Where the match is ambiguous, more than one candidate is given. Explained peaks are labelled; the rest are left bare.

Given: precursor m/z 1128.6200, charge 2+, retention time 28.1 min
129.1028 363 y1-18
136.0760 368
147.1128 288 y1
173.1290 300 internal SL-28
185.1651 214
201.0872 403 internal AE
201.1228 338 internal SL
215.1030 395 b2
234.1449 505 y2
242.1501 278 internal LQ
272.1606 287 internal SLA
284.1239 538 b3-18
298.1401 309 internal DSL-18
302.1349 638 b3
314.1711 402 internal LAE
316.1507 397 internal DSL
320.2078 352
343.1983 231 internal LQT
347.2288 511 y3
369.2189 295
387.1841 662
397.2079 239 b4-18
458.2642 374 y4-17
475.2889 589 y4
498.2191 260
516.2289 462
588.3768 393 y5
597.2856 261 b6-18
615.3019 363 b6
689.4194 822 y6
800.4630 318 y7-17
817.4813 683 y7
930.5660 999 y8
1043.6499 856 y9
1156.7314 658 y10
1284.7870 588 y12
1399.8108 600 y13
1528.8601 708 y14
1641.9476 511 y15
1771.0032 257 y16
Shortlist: {"VDSLAELEDGALLLQTLQLSK": "secure, 99%"}
Modifications: none
Calculated mass: 2255.2260 Da
Explained intensity: 85%
Protein's organism: Homo sapiens
Precursor neutral mass: 2255.225 Da
Order not fixed by the main ion series: V1-D2, L4-A5, G10-A11

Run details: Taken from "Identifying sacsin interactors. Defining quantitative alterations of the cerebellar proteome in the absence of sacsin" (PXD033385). Species listed for the study: Homo sapiens and Mus musculus. The sample: strain: SH-SY5Y; material: SH-SY5Y cells differentiated into neurons; genotype: SACS knockout; treatment: anti-sacsin immunoprecipitation; extract: sacsin immunoprecipitation eluate; method: Q Exactive HF. The enzyme used for digestion was trypsin. Note that fragmentation was by HCD.